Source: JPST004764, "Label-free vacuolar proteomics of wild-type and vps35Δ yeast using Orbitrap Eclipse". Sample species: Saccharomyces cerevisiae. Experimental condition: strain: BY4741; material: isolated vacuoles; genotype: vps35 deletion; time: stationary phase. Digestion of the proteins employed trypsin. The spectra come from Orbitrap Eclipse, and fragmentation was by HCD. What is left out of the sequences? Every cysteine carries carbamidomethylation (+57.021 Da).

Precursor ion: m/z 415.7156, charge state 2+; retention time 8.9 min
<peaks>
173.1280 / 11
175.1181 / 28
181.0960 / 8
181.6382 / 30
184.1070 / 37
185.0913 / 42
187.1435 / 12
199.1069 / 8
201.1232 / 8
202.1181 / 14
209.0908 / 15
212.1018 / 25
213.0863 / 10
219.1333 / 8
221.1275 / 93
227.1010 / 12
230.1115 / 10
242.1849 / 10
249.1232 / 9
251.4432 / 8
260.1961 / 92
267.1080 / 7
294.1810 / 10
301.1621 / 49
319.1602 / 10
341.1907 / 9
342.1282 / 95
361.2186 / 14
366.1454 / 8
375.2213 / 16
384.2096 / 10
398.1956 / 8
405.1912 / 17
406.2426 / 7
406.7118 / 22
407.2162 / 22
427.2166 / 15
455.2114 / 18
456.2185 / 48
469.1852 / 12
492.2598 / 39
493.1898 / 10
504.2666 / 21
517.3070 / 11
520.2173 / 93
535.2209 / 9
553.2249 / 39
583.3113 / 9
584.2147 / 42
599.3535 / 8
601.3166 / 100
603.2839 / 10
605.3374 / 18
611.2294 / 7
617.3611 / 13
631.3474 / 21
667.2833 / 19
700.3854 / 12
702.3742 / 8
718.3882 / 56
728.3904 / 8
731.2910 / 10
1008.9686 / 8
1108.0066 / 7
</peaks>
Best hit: QTPEDLK (prob. 98%)
Formula: C35H59N9O14
Calculated monoisotopic mass: 829.4181 Da
Backbone bonds with an ion: 5 of 6
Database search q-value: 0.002
Protein match: E3 ubiquitin-protein ligase RSP5 (RSP5, P39940)
Species: Saccharomyces cerevisiae
Precursor neutral mass: 829.417 Da
Residues the ladder does not order: L6-K7
Identified fragments:
<peaks>
173.1280 / 11 "n/a"
175.1181 / 28 "n/a"
181.0960 / 8 "n/a"
181.6382 / 30 "n/a"
184.1070 / 37 "n/a"
185.0913 / 42 "n/a"
187.1435 / 12 "n/a"
199.1069 / 8 "n/a"
201.1232 / 8 "n/a"
202.1181 / 14 "a(2)"
209.0908 / 15 "n/a"
212.1018 / 25 "b(2)-H2O"
213.0863 / 10 "b(2)-NH3"
219.1333 / 8 "n/a"
221.1275 / 93 "n/a"
227.1010 / 12 "n/a"
230.1115 / 10 "b(2)"
242.1849 / 10 "y(2)-H2O"
249.1232 / 9 "n/a"
251.4432 / 8 "n/a"
260.1961 / 92 "y(2)"
267.1080 / 7 "n/a"
294.1810 / 10 "n/a"
301.1621 / 49 "y(5)(2+)"
319.1602 / 10 "n/a"
341.1907 / 9 "n/a"
342.1282 / 95 "int(PED)"
361.2186 / 14 "n/a"
366.1454 / 8 "n/a"
375.2213 / 16 "y(3)"
384.2096 / 10 "n/a"
398.1956 / 8 "n/a"
405.1912 / 17 "n/a"
406.2426 / 7 "n/a"
406.7118 / 22 "precursor-H2O(2+)"
407.2162 / 22 "precursor-H2O(2+) isotope"
427.2166 / 15 "n/a"
455.2114 / 18 "int(PEDL)"
456.2185 / 48 "n/a"
469.1852 / 12 "n/a"
492.2598 / 39 "n/a"
493.1898 / 10 "n/a"
504.2666 / 21 "y(4)"
517.3070 / 11 "n/a"
520.2173 / 93 "n/a"
535.2209 / 9 "n/a"
553.2249 / 39 "b(5)-H2O"
583.3113 / 9 "y(5)-H2O"
584.2147 / 42 "n/a"
599.3535 / 8 "n/a"
601.3166 / 100 "y(5)"
603.2839 / 10 "n/a"
605.3374 / 18 "n/a"
611.2294 / 7 "n/a"
617.3611 / 13 "n/a"
631.3474 / 21 "n/a"
667.2833 / 19 "b(6)-NH3"
700.3854 / 12 "n/a"
702.3742 / 8 "y(6)"
718.3882 / 56 "n/a"
728.3904 / 8 "n/a"
731.2910 / 10 "n/a"
1008.9686 / 8 "n/a"
1108.0066 / 7 "n/a"
</peaks>